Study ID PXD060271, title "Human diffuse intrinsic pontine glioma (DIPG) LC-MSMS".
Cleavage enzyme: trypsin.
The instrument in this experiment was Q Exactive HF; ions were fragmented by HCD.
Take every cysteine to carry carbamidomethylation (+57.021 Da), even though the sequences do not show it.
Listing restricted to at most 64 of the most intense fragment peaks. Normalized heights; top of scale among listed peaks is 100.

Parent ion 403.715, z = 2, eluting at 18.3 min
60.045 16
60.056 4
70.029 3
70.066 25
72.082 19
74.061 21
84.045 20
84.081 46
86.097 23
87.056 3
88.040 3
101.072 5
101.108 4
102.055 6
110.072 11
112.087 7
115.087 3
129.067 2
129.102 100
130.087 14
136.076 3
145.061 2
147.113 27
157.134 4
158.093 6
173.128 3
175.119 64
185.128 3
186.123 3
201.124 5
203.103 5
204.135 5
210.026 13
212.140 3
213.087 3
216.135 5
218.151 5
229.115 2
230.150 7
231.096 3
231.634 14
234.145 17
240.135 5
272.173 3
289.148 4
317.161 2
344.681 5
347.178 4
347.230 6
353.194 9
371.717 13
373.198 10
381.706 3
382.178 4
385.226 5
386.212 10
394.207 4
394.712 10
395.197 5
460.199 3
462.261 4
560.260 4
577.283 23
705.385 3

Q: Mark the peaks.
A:
147.11: y1 +K
234.15: y2 +S
347.23: y3 +I
462.26: y4 +D
231.63: y4^2
577.28: y5 +D
289.15: y5^2
705.39: y6 +K
353.19: y6^2
230.15: b2 +TK
460.20: b4 +DD
129.10: y1-H2O
130.09: y1-NH3
216.14: y2-H2O
560.26: y5-NH3
344.68: y6-NH3^2
212.14: b2-H2O
74.06: a1
394.71: parent-H2O^2
395.20: parent-NH3^2
60.05: immonium S
84.08: immonium K-NH3
86.10: immonium L/I
88.04: immonium D
101.11: immonium K

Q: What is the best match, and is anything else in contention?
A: TKDDISK (0.99)

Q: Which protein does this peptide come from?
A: Sphingosine-1-phosphate lyase 1 (SGPL1, O95470), residues 95 to 101.

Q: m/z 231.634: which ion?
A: You are looking at y4^2 at m/z 231.634, which corresponds to the last 4 residues (DISK), charge 2+.

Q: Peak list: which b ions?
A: b2 and b4.